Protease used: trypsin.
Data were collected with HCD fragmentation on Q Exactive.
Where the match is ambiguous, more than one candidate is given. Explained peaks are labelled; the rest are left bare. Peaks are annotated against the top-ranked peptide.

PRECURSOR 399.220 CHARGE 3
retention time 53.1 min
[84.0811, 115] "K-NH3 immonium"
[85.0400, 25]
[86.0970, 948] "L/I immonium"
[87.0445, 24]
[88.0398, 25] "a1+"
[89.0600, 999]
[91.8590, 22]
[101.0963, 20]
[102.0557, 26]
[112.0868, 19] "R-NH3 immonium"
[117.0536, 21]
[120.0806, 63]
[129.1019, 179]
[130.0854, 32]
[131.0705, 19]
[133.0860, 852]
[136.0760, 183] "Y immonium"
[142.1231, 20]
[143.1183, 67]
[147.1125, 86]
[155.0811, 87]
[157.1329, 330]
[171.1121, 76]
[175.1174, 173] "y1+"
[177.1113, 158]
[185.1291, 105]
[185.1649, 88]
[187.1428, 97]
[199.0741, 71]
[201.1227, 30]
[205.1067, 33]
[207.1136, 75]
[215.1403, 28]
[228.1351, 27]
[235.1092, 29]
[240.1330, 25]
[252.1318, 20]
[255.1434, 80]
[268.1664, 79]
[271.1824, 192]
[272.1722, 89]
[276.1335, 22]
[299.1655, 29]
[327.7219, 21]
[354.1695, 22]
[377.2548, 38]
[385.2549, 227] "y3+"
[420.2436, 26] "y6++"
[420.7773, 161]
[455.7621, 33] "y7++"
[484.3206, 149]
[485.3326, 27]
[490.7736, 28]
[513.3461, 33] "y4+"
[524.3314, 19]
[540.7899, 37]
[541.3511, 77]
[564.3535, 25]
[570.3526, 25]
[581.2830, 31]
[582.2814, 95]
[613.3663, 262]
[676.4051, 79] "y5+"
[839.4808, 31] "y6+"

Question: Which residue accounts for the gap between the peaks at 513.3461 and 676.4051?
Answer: Difference 163.0590, in line with tyrosine (Y) (residue mass 163.0633).

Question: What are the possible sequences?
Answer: DGIAYYKPLR
Conf.: 0.95
Competing matches: n/a

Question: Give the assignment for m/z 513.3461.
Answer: m/z 513.3461 is identified as y4+, representing the last 4 residues (KPLR), charge 1+.

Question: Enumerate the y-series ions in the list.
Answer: y1, y3, y4, y5, y6 and y7.